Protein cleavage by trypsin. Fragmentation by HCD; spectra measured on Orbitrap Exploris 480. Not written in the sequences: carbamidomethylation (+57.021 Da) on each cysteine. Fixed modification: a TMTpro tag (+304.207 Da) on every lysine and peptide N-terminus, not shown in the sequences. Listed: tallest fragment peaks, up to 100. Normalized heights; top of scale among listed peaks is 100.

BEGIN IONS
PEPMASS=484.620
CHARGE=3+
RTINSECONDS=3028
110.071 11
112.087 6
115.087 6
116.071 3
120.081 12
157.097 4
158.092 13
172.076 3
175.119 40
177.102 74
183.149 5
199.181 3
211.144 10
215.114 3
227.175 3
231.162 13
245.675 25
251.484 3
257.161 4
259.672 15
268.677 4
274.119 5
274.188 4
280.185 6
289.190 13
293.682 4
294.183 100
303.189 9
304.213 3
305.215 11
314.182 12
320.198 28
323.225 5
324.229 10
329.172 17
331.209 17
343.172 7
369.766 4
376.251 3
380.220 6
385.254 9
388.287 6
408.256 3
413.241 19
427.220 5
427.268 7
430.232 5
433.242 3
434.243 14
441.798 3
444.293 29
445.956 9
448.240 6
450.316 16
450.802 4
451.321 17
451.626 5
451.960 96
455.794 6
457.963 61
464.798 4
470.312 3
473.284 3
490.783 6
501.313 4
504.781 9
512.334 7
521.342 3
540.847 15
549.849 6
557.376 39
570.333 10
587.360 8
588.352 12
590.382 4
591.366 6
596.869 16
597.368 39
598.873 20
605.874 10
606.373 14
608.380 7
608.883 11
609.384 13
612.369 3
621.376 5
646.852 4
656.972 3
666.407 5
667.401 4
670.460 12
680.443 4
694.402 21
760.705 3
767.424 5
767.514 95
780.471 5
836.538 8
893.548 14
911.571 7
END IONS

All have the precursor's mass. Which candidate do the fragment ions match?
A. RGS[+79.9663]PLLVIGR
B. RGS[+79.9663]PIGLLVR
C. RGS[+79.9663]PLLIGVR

Best fit: C

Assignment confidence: 99%
Assignments:
112.087 → imm(R-NH3)
157.097 → int GV
158.092 → y1-NH3
175.119 → y1
183.149 → int PL-CO
199.181 → int LL-CO
211.144 → int PL
227.175 → int LL
231.162 → b1^2+
257.161 → y2-NH3
259.672 → b2^2+
274.188 → y2
294.183 → b3-H3PO4^2+
305.215 → intact tag
314.182 → y3-NH3
324.229 → int PLL
331.209 → y3
343.172 → b3^2+
427.268 → y4-NH3
444.293 → y4
448.240 → b5^2+
451.960 → prec-H3PO4^3+
455.794 → b6-H3PO4^2+
501.313 → b2-NH3
504.781 → b6^2+
512.334 → b7-H3PO4^2+
540.847 → b8-H3PO4^2+
557.376 → y5
587.360 → b3-H3PO4
590.382 → b9-H3PO4^2+
670.460 → y6
767.514 → y7
836.538 → y8-H3PO4